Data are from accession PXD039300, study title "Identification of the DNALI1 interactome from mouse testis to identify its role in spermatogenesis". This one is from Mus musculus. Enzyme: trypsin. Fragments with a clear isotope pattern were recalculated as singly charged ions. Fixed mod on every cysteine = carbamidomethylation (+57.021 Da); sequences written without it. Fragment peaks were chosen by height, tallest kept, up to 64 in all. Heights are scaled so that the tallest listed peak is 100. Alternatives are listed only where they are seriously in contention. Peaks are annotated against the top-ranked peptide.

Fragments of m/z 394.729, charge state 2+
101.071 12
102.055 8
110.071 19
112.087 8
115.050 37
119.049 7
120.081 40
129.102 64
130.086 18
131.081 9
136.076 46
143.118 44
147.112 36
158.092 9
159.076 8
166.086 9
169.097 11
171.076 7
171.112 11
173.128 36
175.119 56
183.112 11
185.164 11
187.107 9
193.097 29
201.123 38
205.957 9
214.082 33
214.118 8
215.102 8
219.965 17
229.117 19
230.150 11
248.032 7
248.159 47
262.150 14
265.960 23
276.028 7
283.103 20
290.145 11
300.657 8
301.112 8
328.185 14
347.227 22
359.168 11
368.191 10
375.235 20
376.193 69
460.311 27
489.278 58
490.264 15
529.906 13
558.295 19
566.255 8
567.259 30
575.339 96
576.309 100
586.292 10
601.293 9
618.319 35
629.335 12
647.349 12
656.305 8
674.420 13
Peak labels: b2 at 115.050 | y1-H2O at 129.102 | y1-NH3 at 130.086 | y1 at 147.112 | b3 at 214.118 | y2-H2O at 230.150 | y2 at 248.159 | int VDI at 328.185 | y3 at 347.227 | y4 at 460.311 | y5 at 575.339
ID: GGVDIVTK
Chance of being right: 99%
PTMs: none | Chemical formula: C34H61N9O12 | Monoisotopic mass: 787.4440 Da | Matched intensity: 26% | Cleavages seen: 6 of 7 | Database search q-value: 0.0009 | From protein: Golgi-associated RAB2B interactor protein 3 (Garin3, Q5STT6) | Residues: 619-626 | Stretches of unproven order: none